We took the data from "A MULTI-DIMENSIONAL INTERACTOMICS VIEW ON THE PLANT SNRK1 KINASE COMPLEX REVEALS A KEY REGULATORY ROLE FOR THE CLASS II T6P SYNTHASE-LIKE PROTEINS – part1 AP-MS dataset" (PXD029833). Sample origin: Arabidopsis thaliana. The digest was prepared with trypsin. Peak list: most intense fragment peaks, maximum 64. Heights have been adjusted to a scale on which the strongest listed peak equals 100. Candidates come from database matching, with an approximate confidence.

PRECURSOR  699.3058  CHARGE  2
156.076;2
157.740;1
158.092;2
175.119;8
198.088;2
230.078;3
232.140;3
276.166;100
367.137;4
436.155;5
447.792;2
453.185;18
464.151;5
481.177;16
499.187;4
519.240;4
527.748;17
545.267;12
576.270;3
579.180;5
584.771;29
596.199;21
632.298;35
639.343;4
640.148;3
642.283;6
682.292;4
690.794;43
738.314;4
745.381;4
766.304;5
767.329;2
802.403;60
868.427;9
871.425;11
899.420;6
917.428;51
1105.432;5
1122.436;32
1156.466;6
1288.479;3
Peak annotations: 175.119 -> y_1, 276.166 -> y_2, 545.267 -> y_5, 632.298 -> y_6, 745.381 -> y_7, 802.403 -> y_8, 917.428 -> y_9, 527.748 -> y_10++, 584.771 -> y_12++, 642.283 -> y_13++, 230.078 -> b_2, 481.177 -> b_5, 596.199 -> b_6, 766.304 -> b_8, 1122.436 -> b_12, 158.092 -> y_1-NH3, 899.420 -> y_9-H2O, 519.240 -> y_10-NH3++, 464.151 -> b_5-NH3, 579.180 -> b_6-NH3, 453.185 -> a_5, 738.314 -> a_8, 690.794 -> p-NH3++, 367.137 -> int(DGGH)
Leading candidate: NDGGHN[+0.9840]GISGPDTR, 0.99
Calculated monoisotopic mass: 1396.5967 Da; Error: +0.2 ppm; Matched intensity: 88%; Backbone bonds with an ion: 10 of 13; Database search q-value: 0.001; Measured neutral mass: 1396.597 Da; Residues the ladder does not order: G10-D12